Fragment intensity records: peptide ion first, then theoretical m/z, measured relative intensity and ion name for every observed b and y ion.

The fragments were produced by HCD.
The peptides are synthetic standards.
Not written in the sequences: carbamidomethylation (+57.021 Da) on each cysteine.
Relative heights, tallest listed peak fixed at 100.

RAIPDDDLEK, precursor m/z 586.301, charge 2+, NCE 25
783.363 = 100.0 = b7
1025.490 = 89.9 = b9
147.113 = 69.9 = y1
389.239 = 58.3 = y3
896.447 = 52.5 = b8
668.336 = 52.3 = b6
553.309 = 51.1 = b5
619.293 = 47.7 = y5
504.266 = 40.9 = y4
276.155 = 36.6 = y2
341.230 = 31.7 = b3
831.373 = 20.1 = y7
1015.494 = 7.5 = y9
392.185 = 4.7 = b7++
448.727 = 4.4 = b8++
277.158 = 3.5 = b5++
513.249 = 3.5 = b9++
228.146 = 2.3 = b2
944.457 = 1.6 = y8
734.320 = 1.3 = y6
438.282 = 1.0 = b4

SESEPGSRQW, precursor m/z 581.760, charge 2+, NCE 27
730.363 = 100.0 = y6
217.082 = 32.6 = b2
365.685 = 27.8 = y6++
946.438 = 24.1 = y8
304.114 = 9.7 = b3
433.157 = 8.2 = b4
859.406 = 5.9 = y7
633.310 = 5.5 = y5
958.422 = 3.0 = b9
205.097 = 2.0 = y1
576.289 = 1.7 = y4
489.257 = 1.6 = y3
830.364 = 1.5 = b8
473.723 = 1.2 = y8++
333.156 = 0.6 = y2
479.715 = 0.5 = b9++
430.206 = 0.4 = y7++
530.209 = 0.4 = b5
538.244 = 0.4 = y9++
674.263 = 0.3 = b7
587.231 = 0.3 = b6

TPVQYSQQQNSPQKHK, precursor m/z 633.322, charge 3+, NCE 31
736.866 = 100.0 = y12++
800.895 = 94.8 = y13++
850.429 = 81.8 = y14++
637.378 = 46.5 = y5
655.334 = 42.5 = y11++
838.453 = 38.1 = y7
199.108 = 36.0 = b2
284.172 = 31.7 = y2
298.176 = 28.1 = b3
724.410 = 25.9 = y6
426.235 = 25.8 = b4
898.956 = 17.1 = y15++
804.389 = 16.7 = b7
589.298 = 14.6 = b5
147.113 = 14.1 = y1
932.447 = 12.0 = b8
966.512 = 11.4 = y8
676.330 = 10.3 = b6
319.193 = 9.5 = y5++
412.267 = 7.7 = y3
362.709 = 7.2 = y6++
1094.570 = 5.9 = y9
611.818 = 5.3 = y10++
483.759 = 5.1 = y8++
547.789 = 5.0 = y9++
1309.661 = 4.6 = y11
1060.506 = 3.9 = b9
1261.581 = 2.2 = b11
419.730 = 2.1 = y7++
540.325 = 2.0 = y4
876.427 = 1.9 = b15++

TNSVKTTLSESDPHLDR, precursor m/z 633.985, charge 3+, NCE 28
319.174 = 100.0 = y5++
637.342 = 47.5 = y5
216.098 = 20.5 = b2
1263.606 = 19.0 = b12
749.878 = 17.8 = y13++
420.204 = 12.7 = y7++
842.929 = 12.0 = y15++
270.648 = 11.3 = y4++
839.401 = 10.6 = y7
403.230 = 10.2 = y3
1055.475 = 9.7 = y9
528.241 = 9.4 = y9++
303.130 = 7.4 = b3
540.289 = 7.0 = y4
752.369 = 6.9 = y6
175.119 = 6.6 = y1
863.418 = 6.2 = b16++
968.443 = 6.0 = y8
685.831 = 6.0 = y12++
732.389 = 5.8 = b7
845.473 = 5.8 = b8
584.783 = 5.2 = y10++
749.363 = 4.8 = b14++
932.505 = 4.4 = b9
290.146 = 3.8 = y2
635.307 = 3.6 = y11++
799.413 = 3.5 = y14++
376.688 = 3.3 = y6++
1168.559 = 1.9 = y10
402.198 = 1.9 = b4
1061.547 = 1.7 = b10
631.341 = 1.6 = b6
484.725 = 1.5 = y8++
466.756 = 1.0 = b9++

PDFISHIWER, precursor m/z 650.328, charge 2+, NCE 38
213.087 = 100.0 = b2
175.119 = 99.8 = y1
827.416 = 89.2 = y6
360.155 = 37.8 = b3
740.384 = 30.6 = y5
940.500 = 29.4 = y7
603.325 = 28.6 = y4
1087.568 = 27.5 = y8
490.241 = 23.7 = y3
1202.595 = 21.7 = y9
414.212 = 6.8 = y6++

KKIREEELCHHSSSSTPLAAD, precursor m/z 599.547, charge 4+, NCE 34
205.082 = 100.0 = y2
129.102 = 78.8 = b2++
134.045 = 70.2 = y1
637.311 = 41.6 = b16+++
955.463 = 29.2 = b16++
603.628 = 17.8 = b15+++
574.618 = 17.1 = b14+++
669.662 = 14.4 = b17+++
730.875 = 13.8 = b11++
707.357 = 12.5 = b18+++
486.256 = 10.7 = y5
276.119 = 10.4 = y3
904.939 = 9.8 = b15++
662.346 = 9.7 = b10++
861.423 = 8.9 = b14++
1060.531 = 8.3 = b18++
774.391 = 8.3 = b12++
731.036 = 5.6 = b19+++
817.907 = 4.7 = b13++
516.596 = 4.6 = b12+++
545.607 = 4.1 = b13+++
913.510 = 2.9 = b7
487.586 = 2.8 = b11+++
257.197 = 2.5 = b2
457.259 = 2.5 = b7++
513.801 = 2.3 = b8++
593.816 = 2.2 = b9++
1323.684 = 2.0 = b10

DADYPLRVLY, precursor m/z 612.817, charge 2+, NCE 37
760.472 = 100.0 = y6
302.098 = 40.3 = b3
187.071 = 36.8 = b2
923.535 = 21.5 = y7
831.400 = 10.3 = b7
1038.562 = 9.8 = y8
182.081 = 8.9 = y1
663.419 = 8.7 = y5
380.739 = 7.6 = y6++
550.335 = 5.9 = y4
930.468 = 5.3 = b8
295.165 = 2.5 = y2
1043.552 = 2.1 = b9
465.162 = 1.1 = b4
416.203 = 0.8 = b7++
562.214 = 0.7 = b5

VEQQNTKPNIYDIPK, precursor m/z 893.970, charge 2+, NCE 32
244.166 = 100.0 = y2
959.520 = 23.2 = y8
1430.691 = 15.8 = b12
357.250 = 14.5 = y3
147.113 = 10.3 = y1
229.118 = 9.3 = b2
357.177 = 9.0 = b3
844.436 = 8.3 = y14++
1543.775 = 7.5 = b13
700.326 = 6.9 = b6
715.849 = 5.6 = b12++
472.277 = 5.2 = y4
485.235 = 5.1 = b4
1087.615 = 4.7 = y9
635.340 = 4.7 = y5
1188.662 = 4.4 = y10
828.421 = 4.3 = b7
1302.705 = 4.3 = y11
779.915 = 3.5 = y13++
599.278 = 3.4 = b5
1152.601 = 2.5 = b10
862.467 = 2.1 = y7
651.856 = 1.7 = y11++
925.474 = 1.6 = b8
1039.517 = 1.5 = b9
520.262 = 1.5 = b9++

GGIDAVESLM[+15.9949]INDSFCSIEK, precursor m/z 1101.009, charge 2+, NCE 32
1099.472 = 100.0 = y9
1212.557 = 80.7 = y10
870.403 = 68.1 = y7
1359.592 = 59.5 = y11
414.198 = 55.7 = b5
343.161 = 46.4 = b4
636.302 = 44.9 = y5
985.430 = 40.5 = y8
1559.708 = 38.2 = y13
476.271 = 37.6 = y4
1688.751 = 36.7 = y14
1472.676 = 18.9 = y12
228.134 = 18.8 = b3
513.267 = 18.6 = b6
276.155 = 16.9 = y2
783.371 = 14.1 = y6

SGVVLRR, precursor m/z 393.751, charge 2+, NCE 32
175.119 = 100.0 = y1
244.129 = 52.2 = b3
543.373 = 29.8 = y4
350.235 = 27.9 = y6++
612.383 = 20.2 = b6
444.304 = 19.8 = y3
145.061 = 19.7 = b2
272.190 = 18.7 = y4++
321.724 = 16.6 = y5++
343.198 = 10.7 = b4
331.220 = 7.1 = y2
642.441 = 3.5 = y5
699.462 = 2.4 = y6
456.282 = 2.4 = b5

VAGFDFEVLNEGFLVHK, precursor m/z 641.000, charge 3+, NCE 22
875.944 = 100.0 = y15++
171.113 = 38.4 = b2
911.462 = 37.7 = y16++
773.899 = 16.9 = y13++
847.433 = 7.9 = y14++
716.385 = 7.5 = y12++
228.134 = 5.9 = b3
943.500 = 4.7 = y8
700.414 = 4.3 = y6
284.172 = 4.0 = y2
865.409 = 3.3 = b8
642.851 = 3.2 = y11++
375.203 = 3.0 = b4
528.795 = 2.9 = y9++
1056.584 = 2.7 = y9
490.230 = 2.3 = b5
766.341 = 2.2 = b7
147.113 = 2.1 = y1
472.253 = 2.1 = y8++
829.457 = 2.1 = y7
578.330 = 1.9 = y10++
496.324 = 1.7 = y4
887.944 = 1.2 = b16++
383.240 = 1.1 = y3
637.298 = 1.0 = b6
978.493 = 0.9 = b9
350.711 = 0.9 = y6++
1155.652 = 0.9 = y10
415.232 = 0.6 = y7++

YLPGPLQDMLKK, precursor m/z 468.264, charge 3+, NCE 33
563.818 = 100.0 = y10++
486.781 = 50.3 = y8++
515.292 = 37.2 = y9++
147.113 = 26.4 = y1
1029.576 = 24.6 = y9
277.155 = 21.3 = b2
275.208 = 20.0 = y2
762.418 = 19.4 = y6
634.359 = 17.9 = y5
519.332 = 13.8 = y4
972.555 = 13.7 = y8
875.502 = 12.5 = y7
388.292 = 8.8 = y3
438.255 = 2.6 = y7++
260.170 = 2.2 = y4++
620.360 = 1.9 = y11++
431.229 = 1.0 = b4
317.683 = 0.8 = y5++
884.451 = 0.7 = b8
381.713 = 0.6 = y6++
528.282 = 0.4 = b5

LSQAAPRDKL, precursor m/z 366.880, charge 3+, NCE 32
770.452 = 100.0 = y7
628.378 = 69.1 = y5
699.415 = 46.1 = y6
314.692 = 11.0 = y5++
132.102 = 7.9 = y1
568.309 = 7.1 = b6
350.211 = 5.9 = y6++
201.123 = 5.7 = b2
531.325 = 4.6 = y4
260.197 = 4.3 = y2
493.275 = 2.8 = y9++
385.730 = 2.5 = y7++
484.270 = 1.1 = b9++
449.759 = 1.0 = y8++